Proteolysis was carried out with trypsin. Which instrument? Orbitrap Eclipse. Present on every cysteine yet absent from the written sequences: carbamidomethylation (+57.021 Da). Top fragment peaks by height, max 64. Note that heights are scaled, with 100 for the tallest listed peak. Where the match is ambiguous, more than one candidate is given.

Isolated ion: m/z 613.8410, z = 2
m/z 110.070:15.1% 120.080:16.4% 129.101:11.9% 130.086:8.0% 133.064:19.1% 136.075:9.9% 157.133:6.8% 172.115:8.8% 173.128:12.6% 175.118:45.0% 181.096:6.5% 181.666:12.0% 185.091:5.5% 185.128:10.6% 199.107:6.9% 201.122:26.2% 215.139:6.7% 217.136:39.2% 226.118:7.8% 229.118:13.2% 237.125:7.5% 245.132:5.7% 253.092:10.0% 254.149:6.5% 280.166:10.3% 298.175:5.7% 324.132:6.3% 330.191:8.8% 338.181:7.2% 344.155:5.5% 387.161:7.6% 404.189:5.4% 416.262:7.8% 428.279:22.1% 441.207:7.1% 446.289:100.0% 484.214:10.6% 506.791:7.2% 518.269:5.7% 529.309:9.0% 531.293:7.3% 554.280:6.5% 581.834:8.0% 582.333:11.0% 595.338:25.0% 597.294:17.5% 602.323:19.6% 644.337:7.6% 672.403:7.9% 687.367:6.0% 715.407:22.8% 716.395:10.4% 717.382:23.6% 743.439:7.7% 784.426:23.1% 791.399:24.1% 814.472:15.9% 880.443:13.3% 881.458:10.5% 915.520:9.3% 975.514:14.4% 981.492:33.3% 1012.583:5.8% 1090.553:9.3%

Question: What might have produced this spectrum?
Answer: VDPTVLADAVAR, probability 99%

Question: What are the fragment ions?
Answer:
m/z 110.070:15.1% [none] 120.080:16.4% [none] 129.101:11.9% [none] 130.086:8.0% [none] 133.064:19.1% [none] 136.075:9.9% [none] 157.133:6.8% [none] 172.115:8.8% [none] 173.128:12.6% [none] 175.118:45.0% [y1] 181.096:6.5% [none] 181.666:12.0% [none] 185.091:5.5% [none] 185.128:10.6% [none] 199.107:6.9% [none] 201.122:26.2% [none] 215.139:6.7% [none] 217.136:39.2% [none] 226.118:7.8% [none] 229.118:13.2% [none] 237.125:7.5% [none] 245.132:5.7% [none] 253.092:10.0% [none] 254.149:6.5% [none] 280.166:10.3% [none] 298.175:5.7% [none] 324.132:6.3% [none] 330.191:8.8% [none] 338.181:7.2% [none] 344.155:5.5% [none] 387.161:7.6% [none] 404.189:5.4% [none] 416.262:7.8% [y4] 428.279:22.1% [none] 441.207:7.1% [none] 446.289:100.0% [none] 484.214:10.6% [none] 506.791:7.2% [y10^2] 518.269:5.7% [none] 529.309:9.0% [none] 531.293:7.3% [y5] 554.280:6.5% [none] 581.834:8.0% [none] 582.333:11.0% [none] 595.338:25.0% [none] 597.294:17.5% [none] 602.323:19.6% [y6] 644.337:7.6% [none] 672.403:7.9% [none] 687.367:6.0% [none] 715.407:22.8% [y7] 716.395:10.4% [none] 717.382:23.6% [none] 743.439:7.7% [none] 784.426:23.1% [none] 791.399:24.1% [none] 814.472:15.9% [y8] 880.443:13.3% [none] 881.458:10.5% [none] 915.520:9.3% [y9] 975.514:14.4% [none] 981.492:33.3% [none] 1012.583:5.8% [y10] 1090.553:9.3% [none]

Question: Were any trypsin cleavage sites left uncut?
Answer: It has none.

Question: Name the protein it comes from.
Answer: ESAT-6 like protein EsxE (esxE, A0A2I7WE05), residues 7 to 18 (shared; other genes: 3).